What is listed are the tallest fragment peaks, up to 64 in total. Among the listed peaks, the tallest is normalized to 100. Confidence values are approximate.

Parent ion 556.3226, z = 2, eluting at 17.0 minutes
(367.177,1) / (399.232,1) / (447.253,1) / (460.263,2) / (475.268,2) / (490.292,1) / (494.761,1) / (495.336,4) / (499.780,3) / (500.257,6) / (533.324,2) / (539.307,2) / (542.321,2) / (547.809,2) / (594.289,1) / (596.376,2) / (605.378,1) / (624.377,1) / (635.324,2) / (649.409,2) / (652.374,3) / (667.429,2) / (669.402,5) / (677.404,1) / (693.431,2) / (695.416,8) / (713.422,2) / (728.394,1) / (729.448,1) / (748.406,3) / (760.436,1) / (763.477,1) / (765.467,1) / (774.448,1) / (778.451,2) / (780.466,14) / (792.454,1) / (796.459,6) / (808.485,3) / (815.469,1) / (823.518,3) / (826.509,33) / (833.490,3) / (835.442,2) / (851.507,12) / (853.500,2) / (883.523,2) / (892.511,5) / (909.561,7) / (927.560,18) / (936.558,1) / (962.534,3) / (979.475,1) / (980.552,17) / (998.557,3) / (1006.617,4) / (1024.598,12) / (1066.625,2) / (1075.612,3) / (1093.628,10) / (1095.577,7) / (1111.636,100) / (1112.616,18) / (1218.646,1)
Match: SPTPRIKAEL
Assignment confidence: 99%
Chemical formula: C49H86N14O15
Calculated monoisotopic mass: 1110.6397 Da
Bond coverage: 9 of 9
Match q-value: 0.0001
From protein: Transducin-like enhancer protein 3 (TLE3, Q04726)
Residues: 563-572
Species: Homo sapiens
Neutral mass: 1110.631 Da
Residues whose order the peaks leave open: none
Peak assignments: 460.263 y4; 729.448 y6; 826.509 y7; 927.560 y8; 1024.598 y9; 539.307 b5; 652.374 b6; 780.466 b7; 851.507 b8; 980.552 b9; 808.485 y7-H2O; 909.561 y8-H2O; 1006.617 y9-H2O; 833.490 b8-H2O; 962.534 b9-H2O; 624.377 a6; 823.518 a8; 547.809 precursor-NH3^2+; 1111.636 precursor; 495.336 int(PRIK); 693.431 int(PTPRIK); 695.416 int(PRIKAE)

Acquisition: Sample from Homo sapiens. Sample preparation did not include digestion with a protease. Data acquired on Bruker Daltonics timsTOF series.